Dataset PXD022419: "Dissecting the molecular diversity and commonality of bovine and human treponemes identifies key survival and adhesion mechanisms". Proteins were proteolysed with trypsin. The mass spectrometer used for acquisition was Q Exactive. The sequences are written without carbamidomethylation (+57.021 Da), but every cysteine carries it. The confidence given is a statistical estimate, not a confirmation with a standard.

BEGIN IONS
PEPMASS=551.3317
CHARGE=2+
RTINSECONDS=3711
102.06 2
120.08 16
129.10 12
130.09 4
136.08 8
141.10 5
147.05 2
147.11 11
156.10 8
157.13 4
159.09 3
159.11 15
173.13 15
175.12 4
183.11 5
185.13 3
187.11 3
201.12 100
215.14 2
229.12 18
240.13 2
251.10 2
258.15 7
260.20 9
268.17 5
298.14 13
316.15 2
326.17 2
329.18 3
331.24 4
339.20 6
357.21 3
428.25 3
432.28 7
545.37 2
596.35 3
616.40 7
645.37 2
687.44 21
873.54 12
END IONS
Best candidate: DISVAALTALK
Probability correct: 0.99
Close rivals: none
PTMs: none
Elemental formula: C49H88N12O16
Calculated monoisotopic mass: 1100.6441 Da
Share of listed intensity explained: 75%
From protein: glycerophosphodiester phosphodiesterase (glpQ, A0A0B7GSJ1)
Location: 179-189
Observed mass: 1100.649 Da
Fragment assignments: y1 147.11, y2 260.20, y3 331.24, y4 432.28, y5 545.37, y6 616.40, y7 687.44, y9 873.54, b2 229.12, b3 316.15, y1-H2O 129.10, y1-NH3 130.09, b3-H2O 298.14, a2 201.12, int. AL-CO 157.13, int. SV-CO 159.11, int. AL 185.13, int. SV 187.11, int. LT 215.14, int. SVA-H2O 240.13, int. SVA 258.15, int. SVAA 329.18, int. AALT 357.21